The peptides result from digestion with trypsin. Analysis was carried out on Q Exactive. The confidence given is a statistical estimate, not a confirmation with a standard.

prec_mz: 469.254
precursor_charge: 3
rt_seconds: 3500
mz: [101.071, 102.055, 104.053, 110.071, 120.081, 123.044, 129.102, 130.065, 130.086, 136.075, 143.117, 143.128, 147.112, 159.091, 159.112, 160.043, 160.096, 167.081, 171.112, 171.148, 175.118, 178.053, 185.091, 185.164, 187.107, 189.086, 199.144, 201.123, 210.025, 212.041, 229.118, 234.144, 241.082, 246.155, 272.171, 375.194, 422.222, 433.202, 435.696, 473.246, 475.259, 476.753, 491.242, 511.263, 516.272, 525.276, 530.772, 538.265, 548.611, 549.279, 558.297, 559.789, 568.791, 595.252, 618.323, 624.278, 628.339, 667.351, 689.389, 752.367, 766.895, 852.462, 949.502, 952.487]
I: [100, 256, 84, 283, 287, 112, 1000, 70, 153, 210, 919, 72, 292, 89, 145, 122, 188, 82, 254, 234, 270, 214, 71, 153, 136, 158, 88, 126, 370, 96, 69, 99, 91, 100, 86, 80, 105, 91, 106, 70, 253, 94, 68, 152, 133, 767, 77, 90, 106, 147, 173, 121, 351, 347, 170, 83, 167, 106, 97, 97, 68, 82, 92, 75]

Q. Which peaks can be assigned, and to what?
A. 147.112 is y1 +K | 234.144 is y2 +S | 422.222 is y4 +TS | 624.278 is y6 +SD | 752.367 is y7 +K | 952.487 is y9 +SL | 476.753 is y9++ | 525.276 is y10++ +P | 568.791 is y11++ +S | 618.323 is y12++ +V | 171.112 is b2 +GL | 129.102 is y1-H2O | 130.086 is y1-NH3 | 516.272 is y10-H2O++ | 559.789 is y11-H2O++ | 143.117 is a2

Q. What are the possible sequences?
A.
1. GLVSPSLKSDTSSK | secure

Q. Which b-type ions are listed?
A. b2.

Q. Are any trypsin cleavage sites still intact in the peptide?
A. 1; cleavage was missed after K8.

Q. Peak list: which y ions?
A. y1, y2, y4, y6, y7, y9, y10, y11 and y12.

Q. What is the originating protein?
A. Serine/arginine-rich splicing factor 11 (SRSF11, Q05519, Homo sapiens), residues 204 to 217 (shared; other genes: 1).